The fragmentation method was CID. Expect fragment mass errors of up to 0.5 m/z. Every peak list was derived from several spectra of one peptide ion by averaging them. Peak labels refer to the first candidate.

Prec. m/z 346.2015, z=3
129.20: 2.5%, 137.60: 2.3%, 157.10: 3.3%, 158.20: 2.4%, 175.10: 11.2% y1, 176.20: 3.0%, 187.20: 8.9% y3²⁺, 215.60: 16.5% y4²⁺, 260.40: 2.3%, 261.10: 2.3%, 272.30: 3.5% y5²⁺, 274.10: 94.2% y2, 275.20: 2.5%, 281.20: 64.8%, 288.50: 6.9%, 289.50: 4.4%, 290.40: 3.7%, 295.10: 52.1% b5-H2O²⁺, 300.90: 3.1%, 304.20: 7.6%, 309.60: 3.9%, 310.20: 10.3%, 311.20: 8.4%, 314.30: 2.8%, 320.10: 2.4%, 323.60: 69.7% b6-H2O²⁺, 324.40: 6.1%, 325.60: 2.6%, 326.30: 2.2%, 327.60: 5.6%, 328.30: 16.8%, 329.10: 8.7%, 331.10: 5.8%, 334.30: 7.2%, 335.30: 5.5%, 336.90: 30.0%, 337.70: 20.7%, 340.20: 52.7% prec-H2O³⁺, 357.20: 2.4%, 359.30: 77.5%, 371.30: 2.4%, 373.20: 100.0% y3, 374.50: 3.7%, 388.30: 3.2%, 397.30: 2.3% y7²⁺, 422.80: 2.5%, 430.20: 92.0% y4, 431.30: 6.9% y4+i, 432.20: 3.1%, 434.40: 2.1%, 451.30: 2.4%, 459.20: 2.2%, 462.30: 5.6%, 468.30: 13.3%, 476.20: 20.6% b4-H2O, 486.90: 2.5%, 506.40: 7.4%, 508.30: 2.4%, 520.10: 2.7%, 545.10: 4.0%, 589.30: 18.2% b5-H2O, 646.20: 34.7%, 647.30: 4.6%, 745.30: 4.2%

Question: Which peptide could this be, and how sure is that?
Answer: ENHILGVVR (very strong)

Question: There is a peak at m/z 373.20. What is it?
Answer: Ion: y3. m/z: 373.20. Corresponds to the last 3 residues (VVR), charge 1+.

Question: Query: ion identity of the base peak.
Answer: That's y3 at m/z 373.20, in other words the last 3 residues (VVR), charge 1+.